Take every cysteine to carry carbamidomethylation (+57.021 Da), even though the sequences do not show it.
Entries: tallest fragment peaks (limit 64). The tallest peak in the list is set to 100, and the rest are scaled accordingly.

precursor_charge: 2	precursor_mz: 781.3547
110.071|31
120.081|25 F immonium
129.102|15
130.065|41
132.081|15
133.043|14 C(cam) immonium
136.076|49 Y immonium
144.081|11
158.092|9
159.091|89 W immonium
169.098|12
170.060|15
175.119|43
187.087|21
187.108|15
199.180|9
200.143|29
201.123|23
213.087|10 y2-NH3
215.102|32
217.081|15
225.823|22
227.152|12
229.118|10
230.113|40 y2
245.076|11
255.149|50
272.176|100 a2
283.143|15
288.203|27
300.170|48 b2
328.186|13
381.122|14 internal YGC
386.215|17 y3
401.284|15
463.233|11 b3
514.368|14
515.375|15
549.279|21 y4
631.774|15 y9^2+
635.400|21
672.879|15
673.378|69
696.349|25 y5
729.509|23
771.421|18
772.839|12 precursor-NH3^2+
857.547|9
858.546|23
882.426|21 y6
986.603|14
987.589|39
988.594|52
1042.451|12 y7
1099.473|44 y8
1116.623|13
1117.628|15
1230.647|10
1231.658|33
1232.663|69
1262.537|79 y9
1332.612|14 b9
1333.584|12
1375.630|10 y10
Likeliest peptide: WLYGCWFYRPN
Confidence: firm
Runners-up: none in contention
PTMs: only the fixed ones
Formula: C77H96N18O16S
Theoretical neutral mass: 1560.6972 Da
Error: -1.5 ppm
Explained intensity: 41%
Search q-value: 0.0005
Protein: Protein polybromo-1 (PBRM1, Q86U86)
Taxon: Homo sapiens
Measured neutral mass: 1560.695 Da
Specificity: one end was not made by the enzyme
Residues the ladder does not order: P10-N11

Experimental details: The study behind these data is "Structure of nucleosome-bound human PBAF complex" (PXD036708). The analysed material came from Homo sapiens. Sample conditions: strain: Expi293F; material: purified recombinant PBAF complex bound to acetylated nucleosome; treatment: DSS cross-linking with ADP-BeF3. Digestion of the proteins employed trypsin. The instrument in this experiment was Q Exactive; ions were fragmented by HCD.